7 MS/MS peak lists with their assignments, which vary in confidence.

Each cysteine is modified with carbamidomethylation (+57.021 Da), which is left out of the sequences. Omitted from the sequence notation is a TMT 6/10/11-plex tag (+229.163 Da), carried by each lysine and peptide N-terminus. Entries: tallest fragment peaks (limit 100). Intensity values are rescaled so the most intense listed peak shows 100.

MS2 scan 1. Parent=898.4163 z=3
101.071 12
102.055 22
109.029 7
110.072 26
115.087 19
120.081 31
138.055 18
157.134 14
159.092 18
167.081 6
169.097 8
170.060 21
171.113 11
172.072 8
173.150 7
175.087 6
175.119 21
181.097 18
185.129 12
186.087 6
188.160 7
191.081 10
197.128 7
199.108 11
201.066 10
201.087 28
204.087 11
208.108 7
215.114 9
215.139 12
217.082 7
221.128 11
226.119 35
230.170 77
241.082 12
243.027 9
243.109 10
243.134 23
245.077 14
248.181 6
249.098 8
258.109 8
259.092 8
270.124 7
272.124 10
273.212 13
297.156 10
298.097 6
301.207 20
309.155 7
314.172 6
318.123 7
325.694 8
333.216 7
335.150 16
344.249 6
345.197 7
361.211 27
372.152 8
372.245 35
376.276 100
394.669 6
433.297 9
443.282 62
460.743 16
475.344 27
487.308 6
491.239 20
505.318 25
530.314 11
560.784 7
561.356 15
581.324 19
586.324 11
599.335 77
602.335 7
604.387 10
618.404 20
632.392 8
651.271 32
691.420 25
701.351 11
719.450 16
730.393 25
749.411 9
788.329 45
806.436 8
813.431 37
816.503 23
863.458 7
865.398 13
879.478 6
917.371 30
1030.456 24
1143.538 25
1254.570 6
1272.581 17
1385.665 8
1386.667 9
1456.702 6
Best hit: no reliable match
Neutral mass: 2692.227 Da

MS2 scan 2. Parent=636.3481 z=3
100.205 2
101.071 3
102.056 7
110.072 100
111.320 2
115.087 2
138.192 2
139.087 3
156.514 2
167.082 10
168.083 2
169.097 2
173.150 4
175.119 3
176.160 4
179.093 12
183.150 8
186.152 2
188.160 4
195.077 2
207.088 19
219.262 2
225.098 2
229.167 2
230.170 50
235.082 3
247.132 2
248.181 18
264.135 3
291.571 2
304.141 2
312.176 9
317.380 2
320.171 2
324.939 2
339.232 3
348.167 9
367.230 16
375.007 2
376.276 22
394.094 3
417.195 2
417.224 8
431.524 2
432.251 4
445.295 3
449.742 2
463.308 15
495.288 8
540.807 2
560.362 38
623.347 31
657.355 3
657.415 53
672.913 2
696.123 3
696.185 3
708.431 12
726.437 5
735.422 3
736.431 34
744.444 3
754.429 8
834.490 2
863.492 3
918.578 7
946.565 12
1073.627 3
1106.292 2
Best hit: HQQIPLHS(+79.97)PPSK - 0.99
From protein: Polyhomeotic-like protein 3 (PHC3, Q8NDX5); Neutral mass: 1906.022 Da
Labelled peaks: 101.071 Q immonium | 110.072 H immonium | 230.170 intact tag | 312.176 b(3)(2+) | 339.232 a(1) | 367.230 b(1) | 376.276 y(1) | 432.251 y(6)-H3PO4(2+) | 445.295 y(2)-H2O | 463.308 y(2) | 495.288 b(2) | 560.362 y(3) | 623.347 b(3) | 657.415 y(4) | 708.431 a(4) | 726.437 y(5)-H3PO4 | 736.431 b(4) | 863.492 y(6)-H3PO4 | 918.578 a(6) | 946.565 b(6) | 1073.627 y(8)-H3PO4

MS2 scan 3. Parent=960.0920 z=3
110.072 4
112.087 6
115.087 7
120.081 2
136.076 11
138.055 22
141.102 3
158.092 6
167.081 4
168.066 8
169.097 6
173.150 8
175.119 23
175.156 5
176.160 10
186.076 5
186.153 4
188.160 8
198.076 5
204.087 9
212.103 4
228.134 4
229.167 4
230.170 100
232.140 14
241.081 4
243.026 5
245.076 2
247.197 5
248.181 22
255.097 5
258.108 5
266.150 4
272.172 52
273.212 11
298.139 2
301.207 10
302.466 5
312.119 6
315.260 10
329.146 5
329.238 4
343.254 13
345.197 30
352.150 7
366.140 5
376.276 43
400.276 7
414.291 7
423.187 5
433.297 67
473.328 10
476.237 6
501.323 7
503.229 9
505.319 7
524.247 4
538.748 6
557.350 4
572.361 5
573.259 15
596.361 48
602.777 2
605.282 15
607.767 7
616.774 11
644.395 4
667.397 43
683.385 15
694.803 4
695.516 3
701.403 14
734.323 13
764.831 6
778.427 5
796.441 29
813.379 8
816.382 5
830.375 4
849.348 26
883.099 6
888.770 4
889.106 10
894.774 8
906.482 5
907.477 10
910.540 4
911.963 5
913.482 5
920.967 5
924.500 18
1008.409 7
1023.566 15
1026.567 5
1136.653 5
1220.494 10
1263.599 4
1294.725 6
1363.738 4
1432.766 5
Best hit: DMEEDRAS(+79.97)SSS(+79.97)GTIVQEAYGK - 0.55 or DMEEDRAS(+79.97)SS(+79.97)SGTIVQEAYGK - 0.25 or DMEEDRAS(+79.97)SSSGT(+79.97)IVQEAYGK - 0.05
The peaks do not settle the modification site.
From protein: Nesprin-2 (SYNE2, Q8WXH0); Neutral mass: 2877.254 Da
Labelled peaks (best match): 112.087 R-NH3 immonium | 136.076 Y immonium | 230.170 intact tag | 329.146 int QEA | 345.197 b(1) | 376.276 y(1) | 433.297 y(2) | 476.237 b(2) | 503.229 b(6)(2+) | 538.748 b(7)(2+) | 573.259 b(8)-H3PO4(2+) | 596.361 y(3) | 605.282 b(3) | 616.774 b(9)-H3PO4(2+) | 667.397 y(4) | 734.323 b(4) | 778.427 y(5)-H2O | 796.441 y(5) | 849.348 b(5) | 906.482 y(6)-H2O | 907.477 y(6)-NH3 | 924.500 y(6) | 1023.566 y(7) | 1136.653 y(8) | 1294.725 y(10) | 1363.738 y(11)-H3PO4

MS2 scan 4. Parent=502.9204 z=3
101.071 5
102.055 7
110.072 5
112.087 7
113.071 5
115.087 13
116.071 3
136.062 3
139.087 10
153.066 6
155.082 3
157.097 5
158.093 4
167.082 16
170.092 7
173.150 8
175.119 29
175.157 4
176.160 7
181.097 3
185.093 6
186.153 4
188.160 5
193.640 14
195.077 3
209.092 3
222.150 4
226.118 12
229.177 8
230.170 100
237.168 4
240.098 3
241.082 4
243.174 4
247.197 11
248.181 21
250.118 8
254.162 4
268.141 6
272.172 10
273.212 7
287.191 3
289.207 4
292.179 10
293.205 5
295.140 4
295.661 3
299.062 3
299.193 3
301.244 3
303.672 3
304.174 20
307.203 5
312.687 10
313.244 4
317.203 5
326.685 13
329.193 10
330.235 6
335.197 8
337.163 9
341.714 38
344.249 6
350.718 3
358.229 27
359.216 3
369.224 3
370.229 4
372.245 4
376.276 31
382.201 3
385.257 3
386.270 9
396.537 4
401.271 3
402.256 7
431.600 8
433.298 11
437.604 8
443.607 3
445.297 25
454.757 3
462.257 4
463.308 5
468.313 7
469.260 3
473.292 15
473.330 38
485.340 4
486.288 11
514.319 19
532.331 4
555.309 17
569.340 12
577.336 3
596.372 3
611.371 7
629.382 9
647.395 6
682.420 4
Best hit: not identified
Neutral mass: 1505.739 Da

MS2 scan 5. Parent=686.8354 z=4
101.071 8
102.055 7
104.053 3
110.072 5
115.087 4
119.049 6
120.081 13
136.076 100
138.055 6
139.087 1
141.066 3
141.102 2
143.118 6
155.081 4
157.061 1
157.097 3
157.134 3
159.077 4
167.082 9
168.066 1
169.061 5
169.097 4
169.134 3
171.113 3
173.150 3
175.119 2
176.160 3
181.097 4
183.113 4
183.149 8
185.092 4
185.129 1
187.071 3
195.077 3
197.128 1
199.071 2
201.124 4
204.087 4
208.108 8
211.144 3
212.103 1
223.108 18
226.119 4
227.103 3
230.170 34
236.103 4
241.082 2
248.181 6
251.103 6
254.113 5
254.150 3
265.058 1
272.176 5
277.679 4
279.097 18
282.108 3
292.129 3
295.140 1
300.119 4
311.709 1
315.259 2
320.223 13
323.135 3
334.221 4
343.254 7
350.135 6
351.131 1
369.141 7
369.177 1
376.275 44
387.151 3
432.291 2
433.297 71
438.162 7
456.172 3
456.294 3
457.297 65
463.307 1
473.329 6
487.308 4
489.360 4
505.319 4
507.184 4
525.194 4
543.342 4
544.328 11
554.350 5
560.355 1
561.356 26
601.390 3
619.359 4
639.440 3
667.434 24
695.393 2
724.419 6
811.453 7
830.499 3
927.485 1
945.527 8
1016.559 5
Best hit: unassigned
Neutral mass: 2743.312 Da

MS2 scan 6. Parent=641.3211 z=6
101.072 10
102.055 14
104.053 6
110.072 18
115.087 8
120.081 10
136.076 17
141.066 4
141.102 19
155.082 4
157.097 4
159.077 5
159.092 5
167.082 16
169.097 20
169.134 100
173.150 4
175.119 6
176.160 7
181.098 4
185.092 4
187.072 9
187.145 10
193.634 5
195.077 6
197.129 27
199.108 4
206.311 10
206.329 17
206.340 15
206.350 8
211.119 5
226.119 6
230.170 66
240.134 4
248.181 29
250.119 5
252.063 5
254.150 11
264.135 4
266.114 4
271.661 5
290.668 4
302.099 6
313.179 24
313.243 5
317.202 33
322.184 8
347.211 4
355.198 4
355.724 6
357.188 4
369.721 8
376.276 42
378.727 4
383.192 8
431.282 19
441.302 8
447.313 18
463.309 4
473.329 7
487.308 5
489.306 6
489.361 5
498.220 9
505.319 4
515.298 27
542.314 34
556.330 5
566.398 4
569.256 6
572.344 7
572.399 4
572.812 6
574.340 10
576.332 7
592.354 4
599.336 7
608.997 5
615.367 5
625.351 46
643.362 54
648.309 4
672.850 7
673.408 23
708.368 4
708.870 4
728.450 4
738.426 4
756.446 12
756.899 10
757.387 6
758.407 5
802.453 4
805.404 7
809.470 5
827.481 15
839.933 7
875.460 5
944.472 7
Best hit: none found
Neutral mass: 3841.883 Da

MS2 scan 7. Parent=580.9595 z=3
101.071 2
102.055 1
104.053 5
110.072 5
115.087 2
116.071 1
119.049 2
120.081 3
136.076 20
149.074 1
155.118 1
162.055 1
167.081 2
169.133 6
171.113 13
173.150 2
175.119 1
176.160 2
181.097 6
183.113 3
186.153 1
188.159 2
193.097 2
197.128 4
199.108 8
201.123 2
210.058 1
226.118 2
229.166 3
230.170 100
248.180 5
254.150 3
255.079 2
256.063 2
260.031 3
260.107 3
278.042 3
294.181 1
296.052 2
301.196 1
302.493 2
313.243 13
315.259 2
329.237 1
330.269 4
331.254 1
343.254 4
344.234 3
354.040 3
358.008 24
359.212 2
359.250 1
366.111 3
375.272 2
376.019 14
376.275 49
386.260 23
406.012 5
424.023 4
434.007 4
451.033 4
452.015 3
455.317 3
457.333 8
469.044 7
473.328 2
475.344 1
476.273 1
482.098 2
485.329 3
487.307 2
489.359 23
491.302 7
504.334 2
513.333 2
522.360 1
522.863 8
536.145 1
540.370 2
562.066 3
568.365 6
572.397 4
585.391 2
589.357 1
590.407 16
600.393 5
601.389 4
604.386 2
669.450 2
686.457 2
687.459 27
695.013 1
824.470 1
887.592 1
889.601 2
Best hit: no peptide assigned
Neutral mass: 1739.857 Da

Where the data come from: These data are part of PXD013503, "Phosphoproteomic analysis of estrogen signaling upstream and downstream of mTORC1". The sample material stems from Homo sapiens. The peptides were measured on Q Exactive.